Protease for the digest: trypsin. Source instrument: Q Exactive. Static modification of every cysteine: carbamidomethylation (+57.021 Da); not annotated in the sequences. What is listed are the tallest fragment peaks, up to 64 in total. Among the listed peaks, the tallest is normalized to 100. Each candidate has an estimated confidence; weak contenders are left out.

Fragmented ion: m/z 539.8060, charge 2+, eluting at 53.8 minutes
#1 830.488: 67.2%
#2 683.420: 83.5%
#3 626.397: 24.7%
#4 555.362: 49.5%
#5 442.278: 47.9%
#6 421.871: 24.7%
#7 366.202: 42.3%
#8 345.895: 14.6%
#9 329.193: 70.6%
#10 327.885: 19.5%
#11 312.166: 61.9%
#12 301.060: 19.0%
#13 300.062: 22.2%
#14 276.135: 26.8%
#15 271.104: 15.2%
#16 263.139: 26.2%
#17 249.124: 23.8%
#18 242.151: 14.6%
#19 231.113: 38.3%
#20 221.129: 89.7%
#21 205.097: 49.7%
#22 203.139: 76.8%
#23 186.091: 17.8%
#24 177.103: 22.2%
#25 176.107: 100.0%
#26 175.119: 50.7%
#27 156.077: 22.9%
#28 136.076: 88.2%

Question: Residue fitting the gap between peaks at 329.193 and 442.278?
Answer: A difference of 113.085 is observed; it matches leucine or isoleucine (L/I), residue mass 113.084.

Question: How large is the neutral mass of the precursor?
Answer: 1077.597 Da, obtained as 2 × (m/z − 1.00728).

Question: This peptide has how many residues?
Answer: 10 residues in total.

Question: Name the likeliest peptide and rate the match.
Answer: FTFGALLPGR (prob. 99%)

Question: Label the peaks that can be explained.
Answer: 175.12 = y1, 329.19 = y3, 442.28 = y4, 555.36 = y5, 626.40 = y6, 683.42 = y7, 830.49 = y8, 249.12 = b2, 312.17 = y3-NH3, 231.11 = b2-H2O, 221.13 = a2, 177.10 = internal FG-CO, 205.10 = internal FG, 242.15 = internal GAL, 276.14 = internal FGA

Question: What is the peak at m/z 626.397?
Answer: Peak at m/z 626.397, assigned y6: the last 6 residues (ALLPGR), charge 1+.

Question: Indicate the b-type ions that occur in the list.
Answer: b2.